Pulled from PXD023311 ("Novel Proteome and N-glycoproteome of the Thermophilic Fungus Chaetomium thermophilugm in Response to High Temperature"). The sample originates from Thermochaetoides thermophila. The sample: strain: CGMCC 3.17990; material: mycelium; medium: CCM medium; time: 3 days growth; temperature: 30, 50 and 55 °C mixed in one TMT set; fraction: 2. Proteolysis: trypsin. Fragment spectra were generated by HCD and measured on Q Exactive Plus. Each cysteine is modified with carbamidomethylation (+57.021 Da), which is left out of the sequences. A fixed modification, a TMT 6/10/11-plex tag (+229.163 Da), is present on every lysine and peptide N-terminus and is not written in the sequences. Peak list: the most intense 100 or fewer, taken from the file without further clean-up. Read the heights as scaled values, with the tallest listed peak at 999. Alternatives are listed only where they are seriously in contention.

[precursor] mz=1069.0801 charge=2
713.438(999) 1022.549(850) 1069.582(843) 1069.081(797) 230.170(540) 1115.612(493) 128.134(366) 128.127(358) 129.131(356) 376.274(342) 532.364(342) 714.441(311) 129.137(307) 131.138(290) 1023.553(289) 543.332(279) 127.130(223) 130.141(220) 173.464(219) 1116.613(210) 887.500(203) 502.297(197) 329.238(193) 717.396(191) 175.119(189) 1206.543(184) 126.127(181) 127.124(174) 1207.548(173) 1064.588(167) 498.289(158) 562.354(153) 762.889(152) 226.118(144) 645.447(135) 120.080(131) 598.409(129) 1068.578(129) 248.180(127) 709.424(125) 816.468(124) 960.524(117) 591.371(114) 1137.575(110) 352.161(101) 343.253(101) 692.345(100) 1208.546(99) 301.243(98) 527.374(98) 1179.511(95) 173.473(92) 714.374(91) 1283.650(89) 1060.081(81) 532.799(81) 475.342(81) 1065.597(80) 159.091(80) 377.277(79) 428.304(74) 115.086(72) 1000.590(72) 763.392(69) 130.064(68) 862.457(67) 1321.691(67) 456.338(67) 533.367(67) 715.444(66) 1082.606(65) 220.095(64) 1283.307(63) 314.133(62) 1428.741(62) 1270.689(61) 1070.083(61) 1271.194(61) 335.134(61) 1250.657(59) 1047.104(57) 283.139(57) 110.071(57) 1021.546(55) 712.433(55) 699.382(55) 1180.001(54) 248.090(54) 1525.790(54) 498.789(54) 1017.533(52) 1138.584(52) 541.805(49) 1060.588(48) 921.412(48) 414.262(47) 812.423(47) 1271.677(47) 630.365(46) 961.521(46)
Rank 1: VVDSSVALDPSEFWK - 0.99
Calculated mass: 2136.1509 Da
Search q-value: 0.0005
Neutral mass: 2136.146 Da
Identified fragments: immonium F = 120.080; reporter ion = 126.127; reporter ion = 127.124; reporter ion = 127.130; reporter ion = 128.127; reporter ion = 128.134; reporter ion = 129.131; reporter ion = 129.137; reporter ion = 130.141; reporter ion = 131.138; immonium W = 159.091; cleaved tag = 230.170; a1 = 301.243; int. PSE = 314.133; b1 = 329.238; y1 = 376.274; y1 M+1 = 377.277; b2 = 428.304; b3 = 543.332; y2 = 562.354; b4 = 630.365; b5-H2O = 699.382; y3 = 709.424; b5 = 717.396; b6 = 816.468; b7 = 887.500; b8 = 1000.590; y6 = 1022.549; y6 M+1 = 1023.553; precursor-H2O++ = 1060.081; precursor-H2O++ M+1 = 1060.588; precursor++ = 1069.081; precursor++ M+1 = 1069.582; precursor++ M+2 = 1070.083; b9 = 1115.612; b9 M+1 = 1116.613; y7 = 1137.575; y7 M+1 = 1138.584; y8 = 1250.657; y9 = 1321.691